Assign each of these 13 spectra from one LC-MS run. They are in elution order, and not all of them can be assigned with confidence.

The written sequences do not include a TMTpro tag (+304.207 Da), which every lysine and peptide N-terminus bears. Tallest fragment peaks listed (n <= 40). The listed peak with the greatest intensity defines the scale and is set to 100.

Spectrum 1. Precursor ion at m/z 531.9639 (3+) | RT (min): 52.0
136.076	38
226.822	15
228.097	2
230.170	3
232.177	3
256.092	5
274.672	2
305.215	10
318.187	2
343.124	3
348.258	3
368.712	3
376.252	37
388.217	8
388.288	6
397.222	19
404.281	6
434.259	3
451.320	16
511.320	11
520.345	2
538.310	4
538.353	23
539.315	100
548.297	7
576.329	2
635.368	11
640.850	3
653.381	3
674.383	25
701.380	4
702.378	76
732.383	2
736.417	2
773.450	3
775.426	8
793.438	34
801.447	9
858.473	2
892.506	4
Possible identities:
#1 AYYVGT(-18.01)DSK (prob. 45%)
#2 AYYVGTD(-18.01)SK (prob. 40%)
The site of the modification is ambiguous.
Assignments for the leading candidate:
  136.076 immonium Y
  256.092 internal GT(-18.01)D
  305.215 cleaved tag
  318.187 y3-H2O 2+
  343.124 internal GT(-18.01)DS
  348.258 a1
  368.712 y4 2+
  376.252 b1
  388.217 y5-H2O 2+
  397.222 y5 2+
  451.320 y1
  511.320 a2
  520.345 y2-H2O
  538.353 y2
  539.315 b2
  635.368 y3-H2O
  653.381 y3
  674.383 a3
  702.378 b3
  736.417 y4
  773.450 a4
  775.426 y5-H2O
  793.438 y5
  801.447 b4
  858.473 b5
  892.506 y6

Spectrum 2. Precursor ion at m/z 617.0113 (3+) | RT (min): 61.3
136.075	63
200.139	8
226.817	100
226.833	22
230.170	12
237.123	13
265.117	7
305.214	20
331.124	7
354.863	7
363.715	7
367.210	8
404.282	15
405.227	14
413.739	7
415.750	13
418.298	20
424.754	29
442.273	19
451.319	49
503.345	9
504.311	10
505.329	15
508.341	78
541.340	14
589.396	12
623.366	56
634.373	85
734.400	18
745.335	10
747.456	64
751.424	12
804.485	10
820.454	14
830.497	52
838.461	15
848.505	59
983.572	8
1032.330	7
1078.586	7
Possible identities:
#1 LSEITYSQN(+0.98)GK (prob. 99%)
Modified residues: deamidation on N9
Assignments:
  136.075 immonium Y
  237.123 internal TY-CO
  265.117 internal TY
  305.214 cleaved tag
  331.124 internal SQN(+0.98)
  418.298 b1
  451.319 y1
  505.329 b2
  508.341 y2
  623.366 y3
  634.373 b3
  734.400 y4-NH3
  747.456 b4
  751.424 y4
  820.454 y5-H2O
  830.497 b5-H2O
  838.461 y5
  848.505 b5

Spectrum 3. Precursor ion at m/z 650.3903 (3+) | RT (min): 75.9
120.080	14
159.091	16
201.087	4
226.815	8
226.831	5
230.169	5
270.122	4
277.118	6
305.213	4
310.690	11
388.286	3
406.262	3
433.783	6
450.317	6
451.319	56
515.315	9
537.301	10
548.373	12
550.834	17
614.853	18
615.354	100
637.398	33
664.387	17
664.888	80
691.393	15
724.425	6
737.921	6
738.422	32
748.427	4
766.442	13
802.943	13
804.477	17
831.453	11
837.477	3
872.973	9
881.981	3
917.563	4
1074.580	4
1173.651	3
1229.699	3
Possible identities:
#1 SDIALIQIQ(+0.98)NPK (prob. 25%)
#2 SDIALIQ(+0.98)IQNPK (prob. 25%)
#3 SDIALIQIQN(+0.98)PK (prob. 20%)
#4 something else (prob. 30%)
The site of the modification is ambiguous.
Assignments for the leading candidate:
  305.213 cleaved tag
  451.319 y1
  548.373 y2
  691.393 b4
  804.477 b5
  917.563 b6

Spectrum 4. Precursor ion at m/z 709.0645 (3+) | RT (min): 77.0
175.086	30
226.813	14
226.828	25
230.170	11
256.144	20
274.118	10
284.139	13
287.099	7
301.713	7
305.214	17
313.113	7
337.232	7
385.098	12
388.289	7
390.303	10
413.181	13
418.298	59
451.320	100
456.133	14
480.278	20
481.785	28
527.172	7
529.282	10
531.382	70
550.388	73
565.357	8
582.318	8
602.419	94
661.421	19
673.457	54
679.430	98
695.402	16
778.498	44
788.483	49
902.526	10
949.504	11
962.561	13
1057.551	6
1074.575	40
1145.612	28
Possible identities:
#1 IIAADNGDAW(+15.99)VEVK (prob. 90%)
Modified residues: oxidation on W10
Assignments:
  274.118 internal AW(+15.99)
  287.099 internal DNG
  305.214 cleaved tag
  390.303 a1
  418.298 b1
  451.320 y1
  481.785 y5-H2O 2+
  531.382 b2
  550.388 y2
  602.419 b3
  661.421 y3-H2O
  673.457 b4
  679.430 y3
  778.498 y4
  788.483 b5
  902.526 b6
  962.561 y5-H2O
  1057.551 b8-NH3
  1074.575 b8
  1145.612 b9

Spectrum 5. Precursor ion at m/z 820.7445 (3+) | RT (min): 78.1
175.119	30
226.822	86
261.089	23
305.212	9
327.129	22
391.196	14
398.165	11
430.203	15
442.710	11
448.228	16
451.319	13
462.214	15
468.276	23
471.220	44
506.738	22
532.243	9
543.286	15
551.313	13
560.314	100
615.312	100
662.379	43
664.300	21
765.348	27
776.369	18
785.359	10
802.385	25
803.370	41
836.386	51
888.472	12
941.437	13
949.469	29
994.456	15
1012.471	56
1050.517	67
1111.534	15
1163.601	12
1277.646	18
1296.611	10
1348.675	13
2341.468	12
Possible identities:
#1 YM(+15.99)PN(+0.98)GGAVANITLATSESWR as its M+1 isotope (prob. 90%)
Modified residues: oxidation on M2 and deamidation on N4
Assignments:
  175.119 y1
  305.212 cleaved tag
  327.129 internal PN(+0.98)GG
  398.165 internal PN(+0.98)GGA
  448.228 y3
  468.276 b1
  551.313 b2-CH4SO
  615.312 b2
  664.300 y5
  765.348 y6
  836.386 y7
  941.437 b6
  949.469 y8
  994.456 b7-H2O
  1012.471 b7
  1050.517 y9
  1111.534 b8
  1163.601 y10
  1277.646 y11
  1296.611 b10
  1348.675 y12

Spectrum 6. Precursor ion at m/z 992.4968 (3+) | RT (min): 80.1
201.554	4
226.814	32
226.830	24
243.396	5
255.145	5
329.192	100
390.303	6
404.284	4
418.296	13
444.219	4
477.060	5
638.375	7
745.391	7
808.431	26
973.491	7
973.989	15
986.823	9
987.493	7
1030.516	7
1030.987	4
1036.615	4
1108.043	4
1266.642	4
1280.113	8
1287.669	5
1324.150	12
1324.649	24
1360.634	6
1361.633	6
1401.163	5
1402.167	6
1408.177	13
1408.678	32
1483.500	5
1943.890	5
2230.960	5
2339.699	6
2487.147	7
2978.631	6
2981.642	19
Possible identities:
#1 LGYYNDTNDNRELLTAGLGFN(+0.98)GPR (prob. 90%)
Modified residues: deamidation on N21
Assignments:
  255.145 y2-NH3
  329.192 y3
  390.303 a1
  418.296 b1
  444.219 y4
  638.375 b3
  808.431 y15 2+
  973.491 y18 2+
  973.989 y18 2+ isotope
  986.823 prec-NH3 3+
  1030.516 b6
  1030.987 y19 2+
  1108.043 b17 2+
  1266.642 b20 2+
  1324.150 b21 2+
  1324.649 b21 2+ isotope
  1360.634 b9
  1361.633 b9 isotope

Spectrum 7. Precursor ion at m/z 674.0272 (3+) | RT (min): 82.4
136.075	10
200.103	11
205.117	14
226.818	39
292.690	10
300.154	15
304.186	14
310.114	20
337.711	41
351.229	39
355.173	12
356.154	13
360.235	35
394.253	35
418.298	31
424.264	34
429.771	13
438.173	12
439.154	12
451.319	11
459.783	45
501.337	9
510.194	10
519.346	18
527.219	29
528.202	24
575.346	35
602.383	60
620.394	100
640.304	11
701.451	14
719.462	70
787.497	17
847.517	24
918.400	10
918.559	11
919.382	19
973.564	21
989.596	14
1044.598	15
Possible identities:
#1 ITTVQAAIDYIN(+0.98)GHQA (prob. 90%)
#2 ITTVQAAIDYINGHQ(+0.98)A (prob. 5%)
The site of the modification is ambiguous.
Modified residues: deamidation on N12
Assignments for the leading candidate:
  136.075 immonium Y
  200.103 y2-H2O
  300.154 internal AID
  310.114 internal N(+0.98)GH
  355.173 y3
  418.298 b1
  438.173 internal N(+0.98)GHQ
  501.337 b2-H2O
  510.194 y5-NH3
  519.346 b2
  527.219 y5
  602.383 b3-H2O
  620.394 b3
  640.304 y6
  701.451 b4-H2O
  719.462 b4
  847.517 b5
  918.400 y8
  918.559 b6
  989.596 b7

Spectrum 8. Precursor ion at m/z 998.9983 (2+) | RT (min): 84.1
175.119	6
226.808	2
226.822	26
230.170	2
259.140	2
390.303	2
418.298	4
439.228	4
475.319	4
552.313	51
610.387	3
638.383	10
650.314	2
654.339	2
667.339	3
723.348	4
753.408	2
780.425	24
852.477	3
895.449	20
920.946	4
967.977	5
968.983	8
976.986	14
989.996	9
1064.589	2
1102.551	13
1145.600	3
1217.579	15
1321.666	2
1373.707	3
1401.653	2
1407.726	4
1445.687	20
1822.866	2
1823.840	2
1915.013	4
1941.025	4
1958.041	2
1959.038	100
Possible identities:
#1 LGYPITDDLDIYTR plus a calcium ion in place of two protons (+37.947 Da), site not determined (prob. 90%)
Assignments:
  175.119 y1
  259.140 y2-NH3
  390.303 a1
  418.298 b1
  439.228 y3
  475.319 b2
  552.313 y4
  610.387 a3
  638.383 b3
  650.314 y5-NH3
  667.339 y5
  780.425 y6
  895.449 y7
  989.996 prec-H2O 2+
  1102.551 b7
  1217.579 b8
  1445.687 b10
  1822.866 b13

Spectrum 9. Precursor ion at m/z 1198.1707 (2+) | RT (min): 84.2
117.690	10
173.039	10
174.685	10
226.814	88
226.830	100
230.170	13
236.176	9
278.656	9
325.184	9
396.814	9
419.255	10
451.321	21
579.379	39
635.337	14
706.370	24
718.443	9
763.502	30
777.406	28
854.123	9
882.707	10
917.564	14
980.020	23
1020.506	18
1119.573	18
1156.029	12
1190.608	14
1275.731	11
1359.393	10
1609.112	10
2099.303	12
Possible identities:
#1 NSEAAWGVAQEAIAIGAK as its M+1 isotope (prob. 99%)
Modified residues: only the fixed ones
Assignments:
  419.255 b1
  451.321 y1
  579.379 y3
  635.337 b3
  706.370 b4
  763.502 y5
  777.406 b5
  980.020 y17-NH3 2+
  1020.506 b7
  1119.573 b8
  1190.608 b9

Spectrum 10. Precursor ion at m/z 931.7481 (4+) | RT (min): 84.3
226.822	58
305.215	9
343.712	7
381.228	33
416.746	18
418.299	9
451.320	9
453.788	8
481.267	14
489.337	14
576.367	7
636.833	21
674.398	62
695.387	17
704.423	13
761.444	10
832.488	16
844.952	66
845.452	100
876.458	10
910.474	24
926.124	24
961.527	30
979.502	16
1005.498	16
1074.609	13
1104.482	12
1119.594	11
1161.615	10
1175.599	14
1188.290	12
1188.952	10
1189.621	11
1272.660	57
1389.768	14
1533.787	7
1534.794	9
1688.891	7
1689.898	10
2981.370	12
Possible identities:
#1 LASQGAELGTAN(+0.98)GKGDASTLPGIESDPFAALR (prob. 75%)
#2 something else (prob. 25%)
Assignments:
  305.215 cleaved tag
  418.299 b1
  489.337 b2
  576.367 b3
  636.833 y12 2+
  674.398 y6
  704.423 b4
  761.444 b5
  832.488 b6
  876.458 y8
  961.527 b7
  1005.498 y9
  1074.609 b8
  1119.594 b18 2+
  1161.615 b19-NH3 2+
  1175.599 y11
  1272.660 y12

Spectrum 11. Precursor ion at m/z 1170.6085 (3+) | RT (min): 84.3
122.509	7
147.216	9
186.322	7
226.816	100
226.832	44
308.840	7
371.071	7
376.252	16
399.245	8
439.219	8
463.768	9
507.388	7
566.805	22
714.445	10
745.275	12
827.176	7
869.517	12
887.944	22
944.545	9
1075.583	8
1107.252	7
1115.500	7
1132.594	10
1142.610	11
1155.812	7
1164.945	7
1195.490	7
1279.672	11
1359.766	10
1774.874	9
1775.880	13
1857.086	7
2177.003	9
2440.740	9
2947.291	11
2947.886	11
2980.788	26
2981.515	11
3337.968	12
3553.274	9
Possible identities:
#1 APLGATEMGLIYVNPEGPDHSGEPLSAAAAIR as its M+1 isotope (prob. 90%)
Modified residues: only the fixed ones
Assignments:
  376.252 b1
  714.445 b5
  869.517 y9
  887.944 y18 2+
  944.545 b7
  1075.583 b8
  1132.594 b9
  1142.610 y12
  1279.672 y13
  1774.874 y18
  1775.880 y18 isotope

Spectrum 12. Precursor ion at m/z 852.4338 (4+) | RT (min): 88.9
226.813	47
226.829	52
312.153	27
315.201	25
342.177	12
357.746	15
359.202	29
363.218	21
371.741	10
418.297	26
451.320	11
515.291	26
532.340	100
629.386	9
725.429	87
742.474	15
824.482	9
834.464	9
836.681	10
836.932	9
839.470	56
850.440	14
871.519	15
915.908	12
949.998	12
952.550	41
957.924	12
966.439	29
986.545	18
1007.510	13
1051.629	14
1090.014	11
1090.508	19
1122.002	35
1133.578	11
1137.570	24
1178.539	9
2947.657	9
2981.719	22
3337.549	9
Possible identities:
#1 INPIEDM(+15.99)PYDENGTPVDIVLNPLGVPSR, carrying a sodium ion in place of a proton (+21.982 Da) at an undetermined site (prob. 90%)
Assignments:
  312.153 internal PVD
  342.177 y3-NH3
  359.202 y3
  363.218 y7 2+
  418.297 b1
  515.291 y5
  532.340 b2
  629.386 b3
  725.429 y7
  742.474 b4
  839.470 y8
  871.519 b5
  949.998 y18 2+
  952.550 y9
  986.545 b6
  1007.510 y19 2+
  1051.629 y10
  1133.578 b7
  1137.570 y21 2+

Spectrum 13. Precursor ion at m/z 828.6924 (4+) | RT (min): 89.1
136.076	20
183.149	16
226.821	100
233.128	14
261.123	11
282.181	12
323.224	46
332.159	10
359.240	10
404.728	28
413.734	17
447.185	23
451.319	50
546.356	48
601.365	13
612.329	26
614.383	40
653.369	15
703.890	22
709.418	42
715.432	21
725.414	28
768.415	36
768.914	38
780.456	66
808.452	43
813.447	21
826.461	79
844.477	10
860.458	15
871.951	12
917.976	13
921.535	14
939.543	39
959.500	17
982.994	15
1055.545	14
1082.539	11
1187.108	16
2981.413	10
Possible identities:
#1 GYSLTIPIAQEDGAPVSTILDETYK + a sodium ion in place of a proton (+21.982 Da) (site open) (prob. 40%)
#2 something else (prob. 60%)
Assignments:
  136.076 immonium Y
  282.181 internal PIA
  413.734 y4-H2O 2+
  451.319 y1
  612.329 b3
  614.383 y2
  715.432 y3
  725.414 b4
  808.452 b5-H2O
  826.461 b5
  844.477 y4
  917.976 y14 2+
  921.535 b6-H2O
  939.543 b6
  959.500 y5
  1187.108 y19 2+

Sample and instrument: Proteolytic enzyme: trypsin. For these measurements the instrument was Orbitrap Fusion Lumos.